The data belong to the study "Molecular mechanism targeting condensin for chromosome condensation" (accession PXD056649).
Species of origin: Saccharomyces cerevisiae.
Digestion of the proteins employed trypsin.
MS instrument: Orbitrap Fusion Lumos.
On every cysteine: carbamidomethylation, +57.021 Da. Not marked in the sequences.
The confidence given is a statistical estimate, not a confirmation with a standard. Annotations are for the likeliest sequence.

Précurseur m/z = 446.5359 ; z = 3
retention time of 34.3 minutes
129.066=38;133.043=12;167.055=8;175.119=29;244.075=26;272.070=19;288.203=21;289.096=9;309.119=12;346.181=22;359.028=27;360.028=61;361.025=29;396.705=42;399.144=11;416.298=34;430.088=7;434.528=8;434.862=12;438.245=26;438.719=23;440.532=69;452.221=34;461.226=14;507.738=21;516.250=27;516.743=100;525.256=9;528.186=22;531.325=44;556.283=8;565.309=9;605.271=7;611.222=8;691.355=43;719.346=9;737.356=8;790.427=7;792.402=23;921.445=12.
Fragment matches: 175.119 (y1 +R), 288.203 (y2 +L), 416.298 (y3 +K), 531.325 (y4 +D), 691.355 (y5 +C), 346.181 (y5^2+), 792.402 (y6 +T), 396.705 (y6^2+), 921.445 (y7 +E), 461.226 (y7^2+), 525.256 (y8^2+ +Q), 605.271 (y9^2+ +C), 289.096 (b2 +QC), 452.221 (y7-H2O^2+), 516.250 (y8-H2O^2+), 516.743 (y8-NH3^2+), 272.070 (b2-NH3), 399.144 (b3-H2O), 528.186 (b4-H2O), 440.532 (p-H2O^3+), 133.043 (imm C(cam))
Putative IDs:
  QCQETCDKLR (almost certain, 99%)
PTMs: only the fixed ones
Monoisotopic mass: 1336.5864 Da
Precursor mass error: -0.4 ppm
Backbone bonds with an ion: 9 of 9
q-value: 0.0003
Protein match: Structural maintenance of chromosomes protein 2 (SMC2, P38989)
Residues: 454-463
Protein's organism: Saccharomyces cerevisiae
Measured neutral mass: 1336.586 Da